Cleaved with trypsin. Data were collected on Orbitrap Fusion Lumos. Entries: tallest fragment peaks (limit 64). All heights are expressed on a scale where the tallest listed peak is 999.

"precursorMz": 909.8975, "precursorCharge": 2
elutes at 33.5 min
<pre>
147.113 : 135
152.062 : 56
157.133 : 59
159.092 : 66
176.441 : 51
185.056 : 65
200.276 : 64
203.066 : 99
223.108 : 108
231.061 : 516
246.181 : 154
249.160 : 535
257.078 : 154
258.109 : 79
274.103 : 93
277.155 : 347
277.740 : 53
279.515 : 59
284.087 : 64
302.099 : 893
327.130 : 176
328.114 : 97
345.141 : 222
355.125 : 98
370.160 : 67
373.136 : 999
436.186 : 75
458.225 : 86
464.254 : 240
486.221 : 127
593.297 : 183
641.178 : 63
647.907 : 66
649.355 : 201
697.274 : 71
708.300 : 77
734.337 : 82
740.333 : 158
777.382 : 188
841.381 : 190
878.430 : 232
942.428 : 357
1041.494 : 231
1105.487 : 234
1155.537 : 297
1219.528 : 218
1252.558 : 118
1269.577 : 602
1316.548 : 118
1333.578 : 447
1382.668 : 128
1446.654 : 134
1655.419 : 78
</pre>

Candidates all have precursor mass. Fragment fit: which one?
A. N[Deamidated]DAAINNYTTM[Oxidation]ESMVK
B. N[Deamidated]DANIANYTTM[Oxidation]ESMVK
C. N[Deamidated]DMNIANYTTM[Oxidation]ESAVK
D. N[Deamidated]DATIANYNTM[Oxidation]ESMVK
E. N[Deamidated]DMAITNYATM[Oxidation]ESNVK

Answer: A, N[Deamidated]DAAINNYTTM[Oxidation]ESMVK. Series b and y, matched ions: 15 for A, 11 for B, 3 for C, 8 for D and 3 for E.

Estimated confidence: firm
Assignments:
- 373.14: b4
- 302.10: b3
- 1269.58: y11-64
- 231.06: b2
- 1333.58: y11
- 942.43: y8
- 1155.54: y10-64
- 464.25: y4
- 1105.49: y9
- 878.43: y8-64
- 1041.49: y9-64
- 345.14: a4
- 1219.53: y10
- 841.38: y7
- 777.38: y7-64
- 593.30: y5
- 740.33: y6
- 246.18: y2
- 147.11: y1
- 1446.65: y12
- 1382.67: y12-64
- 486.22: b5
- 1316.55: y11-17
- 203.07: a2
- 355.13: b4-18
- 274.10: a3
- 458.23: a5
- 258.11: internal DAA
- 697.27: b7-17
- 284.09: b3-18